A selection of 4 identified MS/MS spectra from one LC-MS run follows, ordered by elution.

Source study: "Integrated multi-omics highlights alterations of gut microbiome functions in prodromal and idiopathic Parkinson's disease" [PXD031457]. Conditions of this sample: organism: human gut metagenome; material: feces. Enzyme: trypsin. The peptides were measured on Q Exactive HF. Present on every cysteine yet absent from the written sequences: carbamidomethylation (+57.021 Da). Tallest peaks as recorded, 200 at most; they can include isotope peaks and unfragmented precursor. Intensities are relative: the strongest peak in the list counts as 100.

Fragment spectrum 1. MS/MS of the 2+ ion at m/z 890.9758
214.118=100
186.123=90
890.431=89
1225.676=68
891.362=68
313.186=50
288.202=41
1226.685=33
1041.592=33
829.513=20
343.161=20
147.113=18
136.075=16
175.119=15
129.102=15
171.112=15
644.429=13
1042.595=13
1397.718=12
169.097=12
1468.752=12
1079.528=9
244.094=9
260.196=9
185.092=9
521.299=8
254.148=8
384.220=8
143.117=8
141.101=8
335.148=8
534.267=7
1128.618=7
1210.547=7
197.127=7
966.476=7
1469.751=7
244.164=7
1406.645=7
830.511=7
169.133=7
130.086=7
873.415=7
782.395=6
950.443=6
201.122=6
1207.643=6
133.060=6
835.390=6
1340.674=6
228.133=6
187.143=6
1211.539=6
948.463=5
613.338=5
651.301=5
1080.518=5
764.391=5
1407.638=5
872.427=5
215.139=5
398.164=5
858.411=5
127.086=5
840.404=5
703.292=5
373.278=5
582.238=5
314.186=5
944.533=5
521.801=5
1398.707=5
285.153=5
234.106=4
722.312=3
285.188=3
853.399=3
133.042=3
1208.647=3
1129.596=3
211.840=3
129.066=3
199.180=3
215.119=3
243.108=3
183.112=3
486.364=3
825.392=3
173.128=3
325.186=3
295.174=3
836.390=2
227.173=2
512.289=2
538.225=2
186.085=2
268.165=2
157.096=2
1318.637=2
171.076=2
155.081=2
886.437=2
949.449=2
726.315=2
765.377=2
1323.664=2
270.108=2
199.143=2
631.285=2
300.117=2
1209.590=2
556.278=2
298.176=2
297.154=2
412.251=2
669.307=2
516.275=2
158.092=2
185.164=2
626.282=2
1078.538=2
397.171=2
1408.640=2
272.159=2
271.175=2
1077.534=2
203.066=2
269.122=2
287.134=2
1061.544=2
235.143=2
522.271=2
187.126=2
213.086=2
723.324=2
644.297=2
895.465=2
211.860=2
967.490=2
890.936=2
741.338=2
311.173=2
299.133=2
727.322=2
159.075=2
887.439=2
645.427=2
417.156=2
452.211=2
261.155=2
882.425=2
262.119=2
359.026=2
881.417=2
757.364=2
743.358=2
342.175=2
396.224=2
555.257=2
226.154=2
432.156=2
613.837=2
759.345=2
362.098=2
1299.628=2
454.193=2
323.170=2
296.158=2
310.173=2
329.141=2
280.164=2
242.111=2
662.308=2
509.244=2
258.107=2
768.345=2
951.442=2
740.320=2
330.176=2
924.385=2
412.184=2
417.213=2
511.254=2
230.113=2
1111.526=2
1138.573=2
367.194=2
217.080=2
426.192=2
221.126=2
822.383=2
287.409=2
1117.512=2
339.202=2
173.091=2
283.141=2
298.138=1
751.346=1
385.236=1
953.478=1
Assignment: NVVAGDPSPDGQGTLLIK
Confidence in the match: confident, 99%
PTMs: none | Mass error: +0.2 ppm | Precursor neutral mass: 1779.937 Da
Matched peaks: 129.066 internal AG | 129.102 y1-H2O | 130.086 y1-NH3 | 143.117 internal VA-CO | 147.113 y1 | 157.096 internal PS-CO | 158.092 internal GQ-CO | 159.075 internal GT | 171.112 internal VA | 185.092 internal PS | 186.085 internal GQ | 186.123 a2 | 187.126 a2 iso1 | 187.143 internal TL-CO | 197.127 internal TL-H2O | 199.143 internal VV | 199.180 internal LL-CO | 213.086 internal DP | 214.118 b2 | 215.119 b2 iso1 | 215.139 internal TL | 227.173 internal LL | 228.133 internal VAG | 243.108 internal GQG | 244.094 internal AGD | 254.148 internal GTL-H2O | 260.196 y2 | 269.122 internal QGT-H2O | 270.108 internal GDP | 272.159 internal GTL | 285.188 a3 | 287.134 internal QGT | 295.174 b3-H2O | 296.158 b3-NH3 | 300.117 internal DPS | 313.186 b3 | 314.186 b3 iso1 | 343.161 internal VAGD | 367.194 b4-NH3 | 373.278 y3 | 384.220 b4 | 397.171 internal DPSP | 398.164 internal PDGQ | 454.193 internal PSPDG | 486.364 y4 | 512.289 y10-H2O 2+ | 521.299 y10 2+ | 521.801 y10 2+ iso1 | 556.278 b6 | 613.338 y12 2+ | 613.837 y12 2+ iso1 | 644.429 y6 | 645.427 y6 iso1 | 829.513 y8 | 830.511 y8 iso1 | 944.533 y9 | 1041.592 y10 | 1042.595 y10 iso1 | 1128.618 y11 | 1225.676 y12 | 1226.685 y12 iso1 | 1323.664 y13-NH3 | 1397.718 y14 | 1468.752 y15 | 1469.751 y15 iso1

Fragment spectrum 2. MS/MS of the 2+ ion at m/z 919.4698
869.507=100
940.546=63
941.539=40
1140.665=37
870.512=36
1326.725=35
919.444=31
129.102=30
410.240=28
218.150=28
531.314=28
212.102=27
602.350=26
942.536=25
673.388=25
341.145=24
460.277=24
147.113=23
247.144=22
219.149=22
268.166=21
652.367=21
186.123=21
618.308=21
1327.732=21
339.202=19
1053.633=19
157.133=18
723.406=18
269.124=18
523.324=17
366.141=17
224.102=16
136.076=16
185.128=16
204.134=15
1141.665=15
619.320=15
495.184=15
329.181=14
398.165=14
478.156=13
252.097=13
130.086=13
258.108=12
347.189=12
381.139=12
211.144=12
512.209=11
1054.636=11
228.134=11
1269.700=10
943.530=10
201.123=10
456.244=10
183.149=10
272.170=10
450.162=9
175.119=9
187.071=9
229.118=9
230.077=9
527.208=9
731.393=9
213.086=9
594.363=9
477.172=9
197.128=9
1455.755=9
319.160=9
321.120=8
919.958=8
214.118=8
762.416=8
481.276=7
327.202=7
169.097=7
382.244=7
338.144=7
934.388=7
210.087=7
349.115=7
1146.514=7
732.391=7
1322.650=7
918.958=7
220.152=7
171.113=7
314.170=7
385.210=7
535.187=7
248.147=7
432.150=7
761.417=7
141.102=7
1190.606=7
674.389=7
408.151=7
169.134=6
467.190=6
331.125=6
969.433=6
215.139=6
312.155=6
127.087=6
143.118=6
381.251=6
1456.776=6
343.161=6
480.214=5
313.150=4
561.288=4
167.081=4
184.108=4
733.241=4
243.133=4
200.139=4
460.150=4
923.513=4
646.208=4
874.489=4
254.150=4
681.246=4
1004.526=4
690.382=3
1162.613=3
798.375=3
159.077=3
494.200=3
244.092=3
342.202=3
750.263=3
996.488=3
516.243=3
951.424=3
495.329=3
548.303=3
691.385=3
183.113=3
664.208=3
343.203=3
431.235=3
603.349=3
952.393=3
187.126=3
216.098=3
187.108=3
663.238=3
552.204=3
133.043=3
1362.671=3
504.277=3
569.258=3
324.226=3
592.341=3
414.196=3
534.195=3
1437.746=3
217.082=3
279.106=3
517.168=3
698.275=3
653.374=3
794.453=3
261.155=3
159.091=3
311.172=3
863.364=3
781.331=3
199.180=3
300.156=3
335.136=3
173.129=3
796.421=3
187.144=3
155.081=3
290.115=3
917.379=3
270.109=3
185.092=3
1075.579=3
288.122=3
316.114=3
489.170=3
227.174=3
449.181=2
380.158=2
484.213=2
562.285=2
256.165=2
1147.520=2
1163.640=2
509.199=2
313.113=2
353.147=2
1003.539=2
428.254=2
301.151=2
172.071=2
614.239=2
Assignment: NGPNEGESLAPVAAALEAK
Confidence in the match: confident, 98%
PTMs: none | Mass error: +1.8 ppm | Precursor neutral mass: 1836.925 Da
Matched peaks: 129.102 y1-H2O | 130.086 y1-NH3 | 147.113 y1 | 172.071 b2 | 200.139 y2-H2O | 201.123 y2-NH3 | 214.118 internal AAA | 218.150 y2 | 252.097 b3-NH3 | 256.165 internal AAL | 268.166 internal APV | 269.124 b3 | 314.170 internal ALE | 316.114 internal EGE | 327.202 internal AAAL | 329.181 y3-H2O | 339.202 internal APVA | 341.145 internal PNE | 347.189 y3 | 366.141 b4-NH3 | 381.251 internal LAPV | 385.210 internal AALE | 398.165 internal GPNE | 410.240 internal PVAAA | 460.277 y4 | 484.213 a5 | 494.200 b5-H2O | 495.184 b5-NH3 | 512.209 b5 | 523.324 internal PVAAAL | 527.208 internal PNEGE | 531.314 y5 | 552.204 b6-NH3 | 602.350 y6 | 603.349 y6 iso1 | 614.239 internal PNEGES | 673.388 y7 | 674.389 y7 iso1 | 681.246 b7-NH3 | 698.275 b7 | 869.507 y9 | 870.512 y9 iso1 | 923.513 y10-NH3 | 940.546 y10 | 951.424 b10-H2O | 952.393 b10-NH3 | 969.433 b10 | 1053.633 y11 | 1054.636 y11 iso1 | 1140.665 y12 | 1141.665 y12 iso1 | 1269.700 y13 | 1326.725 y14 | 1327.732 y14 iso1 | 1437.746 y15-H2O | 1455.755 y15

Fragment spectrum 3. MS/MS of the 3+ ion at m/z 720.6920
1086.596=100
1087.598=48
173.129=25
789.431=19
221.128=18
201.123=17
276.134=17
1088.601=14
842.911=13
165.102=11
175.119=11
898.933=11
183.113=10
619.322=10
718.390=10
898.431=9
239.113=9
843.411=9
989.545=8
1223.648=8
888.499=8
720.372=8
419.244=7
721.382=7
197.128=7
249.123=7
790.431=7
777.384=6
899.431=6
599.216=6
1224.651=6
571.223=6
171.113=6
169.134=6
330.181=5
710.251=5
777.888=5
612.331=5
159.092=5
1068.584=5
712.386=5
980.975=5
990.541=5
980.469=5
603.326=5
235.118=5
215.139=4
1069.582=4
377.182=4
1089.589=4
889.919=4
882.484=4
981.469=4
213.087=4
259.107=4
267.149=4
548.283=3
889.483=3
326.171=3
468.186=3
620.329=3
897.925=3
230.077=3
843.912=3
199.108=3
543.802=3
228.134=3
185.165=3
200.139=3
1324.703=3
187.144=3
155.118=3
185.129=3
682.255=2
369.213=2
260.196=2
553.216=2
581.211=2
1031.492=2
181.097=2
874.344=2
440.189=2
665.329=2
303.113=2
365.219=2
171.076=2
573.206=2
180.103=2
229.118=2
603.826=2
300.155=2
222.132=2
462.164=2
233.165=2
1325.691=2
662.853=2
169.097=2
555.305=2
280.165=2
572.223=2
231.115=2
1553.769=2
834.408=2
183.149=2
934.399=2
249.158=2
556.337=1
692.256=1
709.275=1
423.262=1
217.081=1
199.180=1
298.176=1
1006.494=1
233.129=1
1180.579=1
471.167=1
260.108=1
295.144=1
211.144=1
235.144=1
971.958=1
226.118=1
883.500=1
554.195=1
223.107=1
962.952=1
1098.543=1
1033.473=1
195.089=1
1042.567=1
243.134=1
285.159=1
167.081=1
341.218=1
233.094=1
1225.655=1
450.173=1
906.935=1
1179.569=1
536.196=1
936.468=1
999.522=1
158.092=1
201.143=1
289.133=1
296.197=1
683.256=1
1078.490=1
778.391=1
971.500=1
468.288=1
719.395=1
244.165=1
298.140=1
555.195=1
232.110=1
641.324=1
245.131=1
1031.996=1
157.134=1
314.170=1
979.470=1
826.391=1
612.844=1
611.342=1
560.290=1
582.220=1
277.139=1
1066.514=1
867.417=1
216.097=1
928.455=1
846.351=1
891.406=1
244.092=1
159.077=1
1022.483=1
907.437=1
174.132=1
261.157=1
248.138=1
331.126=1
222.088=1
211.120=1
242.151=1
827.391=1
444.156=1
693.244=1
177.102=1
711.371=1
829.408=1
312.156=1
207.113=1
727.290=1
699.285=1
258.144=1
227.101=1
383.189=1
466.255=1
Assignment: VTFQMNDTHPTVAVAELMR
Confidence in the match: confident, 99%
PTMs: none | Mass error: +1.8 ppm | Precursor neutral mass: 2159.054 Da
Matched peaks: 158.092 y1-NH3 | 171.113 internal VA | 173.129 a2 | 174.132 a2 iso1 | 175.119 y1 | 181.097 internal PT-H2O | 183.113 b2-H2O | 199.108 internal PT | 201.123 b2 | 211.120 internal TH-CO | 215.139 internal EL-CO | 217.081 internal DT | 221.128 internal TF-CO | 222.132 internal TF-CO iso1 | 230.077 internal ND | 231.115 internal TF-H2O | 232.110 internal QM-CO | 235.118 internal HP | 239.113 internal TH | 242.151 internal AVA | 243.134 internal EL | 245.131 internal LM | 248.138 internal FQ-CO | 249.123 internal TF | 260.108 internal QM | 276.134 internal FQ | 277.139 internal FQ iso1 | 280.165 internal PTV-H2O | 289.133 y2-NH3 | 298.176 internal PTV | 300.155 internal VAE | 314.170 internal AEL | 330.181 b3-H2O | 331.126 internal NDT | 341.218 internal VAVA | 369.213 internal PTVA | 377.182 internal TFQ | 419.244 y3 | 462.164 internal MNDT | 468.186 internal NDTH | 543.802 y10 2+ | 548.283 y4 | 603.326 y11-H2O 2+ | 603.826 y11-H2O 2+ iso1 | 612.331 y11 2+ | 619.322 y5 | 620.329 y5 iso1 | 662.853 y12 2+ | 718.390 y6 | 719.395 y6 iso1 | 777.384 y14 2+ | 777.888 y14 2+ iso1 | 778.391 y14 2+ iso2 | 789.431 y7 | 790.431 y7 iso1 | 842.911 y15 2+ | 843.411 y15 2+ iso1 | 843.912 y15 2+ iso2 | 888.499 y8 | 897.925 y16-H2O 2+ | 898.431 y16-NH3 2+ | 898.933 y16-NH3 2+ iso1 | 899.431 y16-NH3 2+ iso2 | 906.935 y16 2+ | 907.437 y16 2+ iso1 | 971.958 y17-NH3 2+ | 980.469 y17 2+ | 980.975 y17 2+ iso1 | 981.469 y17 2+ iso2 | 989.545 y9 | 990.541 y9 iso1 | 1022.483 y18-NH3 2+ | 1068.584 y10-H2O | 1069.582 y10-H2O iso1 | 1086.596 y10 | 1087.598 y10 iso1 | 1088.601 y10 iso2 | 1223.648 y11 | 1224.651 y11 iso1 | 1225.655 y11 iso2 | 1324.703 y12 | 1553.769 y14

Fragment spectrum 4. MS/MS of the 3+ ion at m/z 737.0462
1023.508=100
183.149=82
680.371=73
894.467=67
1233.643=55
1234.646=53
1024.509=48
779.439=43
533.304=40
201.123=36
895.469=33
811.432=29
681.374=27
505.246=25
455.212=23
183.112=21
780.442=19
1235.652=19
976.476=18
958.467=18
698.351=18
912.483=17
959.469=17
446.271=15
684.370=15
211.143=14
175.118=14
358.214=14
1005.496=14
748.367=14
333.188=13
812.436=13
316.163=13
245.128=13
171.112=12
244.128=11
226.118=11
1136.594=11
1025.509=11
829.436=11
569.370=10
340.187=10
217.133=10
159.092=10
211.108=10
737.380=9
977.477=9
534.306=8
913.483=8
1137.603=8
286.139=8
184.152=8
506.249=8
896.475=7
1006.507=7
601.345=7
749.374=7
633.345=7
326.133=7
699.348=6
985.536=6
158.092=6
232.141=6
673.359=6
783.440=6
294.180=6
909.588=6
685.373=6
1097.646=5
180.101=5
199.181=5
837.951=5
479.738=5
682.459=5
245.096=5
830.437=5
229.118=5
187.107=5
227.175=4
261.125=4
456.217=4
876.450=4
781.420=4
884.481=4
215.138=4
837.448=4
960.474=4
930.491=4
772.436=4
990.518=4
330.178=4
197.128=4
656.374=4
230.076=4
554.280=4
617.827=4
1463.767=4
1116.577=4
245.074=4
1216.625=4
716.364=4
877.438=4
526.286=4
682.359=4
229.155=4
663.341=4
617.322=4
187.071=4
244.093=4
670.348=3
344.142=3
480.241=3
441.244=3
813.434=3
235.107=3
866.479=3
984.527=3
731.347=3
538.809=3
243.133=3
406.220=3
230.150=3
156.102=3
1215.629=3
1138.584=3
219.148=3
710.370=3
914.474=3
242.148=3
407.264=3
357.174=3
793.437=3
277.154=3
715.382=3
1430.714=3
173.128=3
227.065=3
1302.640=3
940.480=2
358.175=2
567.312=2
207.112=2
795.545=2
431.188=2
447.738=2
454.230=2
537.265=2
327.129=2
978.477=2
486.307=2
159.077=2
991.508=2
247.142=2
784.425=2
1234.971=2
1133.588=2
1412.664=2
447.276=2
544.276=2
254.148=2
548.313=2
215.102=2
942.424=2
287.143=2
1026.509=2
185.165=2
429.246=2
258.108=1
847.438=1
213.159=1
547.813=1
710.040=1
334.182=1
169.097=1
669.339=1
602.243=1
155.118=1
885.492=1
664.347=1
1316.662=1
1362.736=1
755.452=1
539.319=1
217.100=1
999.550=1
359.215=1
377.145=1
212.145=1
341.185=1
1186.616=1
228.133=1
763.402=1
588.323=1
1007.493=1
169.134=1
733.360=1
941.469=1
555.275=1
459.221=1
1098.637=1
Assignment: EVDKPFLM(+15.99)PIEDVFSITGR
Confidence in the match: confident, 99%
PTMs: oxidation on M8 | Mass error: +1.4 ppm | Precursor neutral mass: 2208.117 Da
Matched peaks: 158.092 y1-NH3 | 159.077 internal TG | 175.118 y1 | 183.149 internal PI-CO | 184.152 internal PI-CO iso1 | 187.107 internal VD-CO | 197.128 internal IT-H2O | 201.123 a2 | 207.112 internal FS-CO | 211.108 b2-H2O | 211.143 internal PI | 212.145 internal PI iso1 | 215.102 internal VD | 215.138 internal IT | 217.100 internal M(+15.99)P-CO | 217.133 internal PF-CO | 219.148 internal VF-CO | 227.065 internal ED-H2O | 229.118 b2 | 232.141 y2 | 235.107 internal FS | 243.133 internal IE | 244.128 internal DK | 245.074 internal ED | 245.096 internal M(+15.99)P | 245.128 internal PF | 247.142 internal VF | 261.125 internal LM(+15.99) | 316.163 y3-NH3 | 326.133 b3-H2O | 333.188 y3 | 340.187 internal PIE | 344.142 b3 | 358.214 internal PFL | 359.215 internal PFL iso1 | 406.220 b7-H2O 2+ | 429.246 y4-NH3 | 446.271 y4 | 447.276 y4 iso1 | 447.738 y8 2+ | 454.230 b4-H2O | 455.212 b4-NH3 | 456.217 b4-NH3 iso1 | 479.738 b8-H2O 2+ | 480.241 b8-H2O 2+ iso1 | 486.307 internal KPFL | 505.246 internal PFLM(+15.99) | 506.249 internal PFLM(+15.99) iso1 | 533.304 y5 | 534.306 y5 iso1 | 537.265 b9 2+ | 554.280 internal PIEDV | 617.322 y11 2+ | 617.827 y11 2+ iso1 | 663.341 y6-NH3 | 664.347 y6-NH3 iso1 | 680.371 y6 | 681.374 y6 iso1 | 698.351 b6-H2O | 699.348 b6-H2O iso1 | 715.382 internal PFLM(+15.99)PI | 716.364 b6 | 779.439 y7 | 780.442 y7 iso1 | 811.432 b7-H2O | 812.436 b7-H2O iso1 | 813.434 b7-H2O iso2 | 829.436 b7 | 830.437 b7 iso1 | 876.450 y8-H2O | 877.438 y8-NH3 | 894.467 y8 | 895.469 y8 iso1 | 896.475 y8 iso2 | 912.483 b8-CH4SO | 913.483 b8-CH4SO iso1 | 958.467 b8-H2O | 959.469 b8-H2O iso1 | 960.474 b8-H2O iso2 | 976.476 b8 | 977.477 b8 iso1 | 978.477 b8 iso2 | 1005.496 y9-H2O | 1006.507 y9-H2O iso1 | 1023.508 y9 | 1024.509 y9 iso1 | 1025.509 y9 iso2 | 1026.509 y9 iso3 | 1136.594 y10 | 1137.603 y10 iso1 | 1186.616 b10 | 1215.629 y11-H2O | 1216.625 y11-NH3 | 1233.643 y11 | 1234.646 y11 iso1 | 1235.652 y11 iso2 | 1412.664 b12-H2O